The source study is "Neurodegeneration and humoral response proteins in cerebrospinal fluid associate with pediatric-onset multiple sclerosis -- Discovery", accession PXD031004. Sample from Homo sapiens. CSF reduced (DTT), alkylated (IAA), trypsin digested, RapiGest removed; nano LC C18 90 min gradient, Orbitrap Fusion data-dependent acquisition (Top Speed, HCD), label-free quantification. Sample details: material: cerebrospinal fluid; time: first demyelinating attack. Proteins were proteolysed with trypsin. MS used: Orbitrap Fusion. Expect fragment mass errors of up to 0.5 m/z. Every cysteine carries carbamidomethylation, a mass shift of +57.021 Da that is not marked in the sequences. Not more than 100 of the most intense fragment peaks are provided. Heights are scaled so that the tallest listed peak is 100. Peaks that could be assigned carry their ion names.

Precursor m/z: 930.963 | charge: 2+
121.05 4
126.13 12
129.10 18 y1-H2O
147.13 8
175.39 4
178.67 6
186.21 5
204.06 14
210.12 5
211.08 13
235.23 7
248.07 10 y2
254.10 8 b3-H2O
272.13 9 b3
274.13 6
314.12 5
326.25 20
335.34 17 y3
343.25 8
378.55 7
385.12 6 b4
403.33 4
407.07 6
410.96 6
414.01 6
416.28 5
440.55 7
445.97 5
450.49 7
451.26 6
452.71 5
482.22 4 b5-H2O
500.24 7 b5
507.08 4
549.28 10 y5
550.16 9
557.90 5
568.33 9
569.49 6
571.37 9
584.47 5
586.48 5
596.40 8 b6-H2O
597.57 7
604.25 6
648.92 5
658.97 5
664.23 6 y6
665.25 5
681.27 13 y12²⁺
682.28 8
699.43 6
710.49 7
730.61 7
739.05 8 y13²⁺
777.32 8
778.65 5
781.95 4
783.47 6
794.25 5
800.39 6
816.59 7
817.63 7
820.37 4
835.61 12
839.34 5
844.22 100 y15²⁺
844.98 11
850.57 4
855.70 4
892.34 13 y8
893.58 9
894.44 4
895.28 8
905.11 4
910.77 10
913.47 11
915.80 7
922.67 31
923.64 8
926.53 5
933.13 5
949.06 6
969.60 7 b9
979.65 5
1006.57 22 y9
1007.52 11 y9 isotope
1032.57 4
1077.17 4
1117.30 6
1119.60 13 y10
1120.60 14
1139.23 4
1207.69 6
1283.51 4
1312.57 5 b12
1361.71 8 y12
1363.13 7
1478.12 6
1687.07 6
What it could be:
#1 SSPLDNKLNVEDVDSTK (99%)
PTMs: none | Theoretical neutral mass: 1859.9113 Da | Matched intensity: 36% | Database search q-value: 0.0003 | Protein match: Secretogranin-3 (SCG3, Q8WXD2)